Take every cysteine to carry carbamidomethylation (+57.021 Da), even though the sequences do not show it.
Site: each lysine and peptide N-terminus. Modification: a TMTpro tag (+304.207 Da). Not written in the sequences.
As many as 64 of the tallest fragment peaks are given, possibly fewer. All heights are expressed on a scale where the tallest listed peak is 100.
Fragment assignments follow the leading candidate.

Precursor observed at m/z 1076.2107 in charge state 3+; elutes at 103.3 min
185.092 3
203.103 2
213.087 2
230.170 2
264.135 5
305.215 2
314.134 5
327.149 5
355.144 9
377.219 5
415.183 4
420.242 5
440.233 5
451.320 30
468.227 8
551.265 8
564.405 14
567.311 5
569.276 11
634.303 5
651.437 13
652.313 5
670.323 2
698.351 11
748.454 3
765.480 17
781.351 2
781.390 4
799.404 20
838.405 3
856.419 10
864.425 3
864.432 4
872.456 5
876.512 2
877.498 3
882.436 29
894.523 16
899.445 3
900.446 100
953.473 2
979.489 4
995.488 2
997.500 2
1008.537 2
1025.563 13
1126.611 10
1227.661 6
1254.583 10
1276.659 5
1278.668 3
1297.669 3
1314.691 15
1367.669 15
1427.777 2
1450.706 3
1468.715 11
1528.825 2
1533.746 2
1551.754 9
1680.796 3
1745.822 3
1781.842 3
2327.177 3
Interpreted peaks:
900.446  b5
451.320  y1
882.436  b5-H2O
799.404  b4
765.480  y4
894.523  y5
1314.691  y9
1367.669  b9
564.405  y2
1025.563  y6
651.437  y3
698.351  b3
1468.715  b10
569.276  internal PPCIT
1126.611  y7
1254.583  b8
355.144  internal PPC
1551.754  b11-H2O
468.227  internal PPCI
1227.661  y8
420.242  b1
567.311  b2
872.456  a5
781.390  b4-H2O
979.489  b6-H2O
185.092  internal TT-H2O
2327.177  y18
748.454  y4-NH3
1680.796  b12-H2O
1297.669  y9-NH3
877.498  y5-NH3
1781.842  b13-H2O
1450.706  b10-H2O
203.103  internal TT
1427.777  y10
997.500  b6
305.215  intact tag
670.323  internal PPCITT
876.512  y5-H2O
1528.825  y11
1008.537  y6-NH3
Candidate peptides:
* DFMTTPPCITTETISTTMENSLK (prob. 99%)
Modifications: only the fixed ones
Theoretical neutral mass: 3225.6104 Da
Precursor mass error: -0.1 ppm
Explained intensity: 82%
From protein: Band 4.1-like protein 1 (Epb41l1, Q9WTP0)
Residues: 737-759
Taxon: Rattus norvegicus
Neutral mass: 3225.610 Da
Residues whose order the peaks leave open: P7-C8, T11-E12

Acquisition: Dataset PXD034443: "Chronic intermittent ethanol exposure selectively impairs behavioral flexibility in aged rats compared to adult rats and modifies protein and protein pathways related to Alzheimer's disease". Organism(s): Rattus norvegicus. Sample details: material: hippocampus; time: young adult (8 weeks old at start); tmt mix: ethanol gavage and water gavage rats; fraction: 3. Proteins were subjected to digestion with trypsin. Acquired on Q Exactive HF.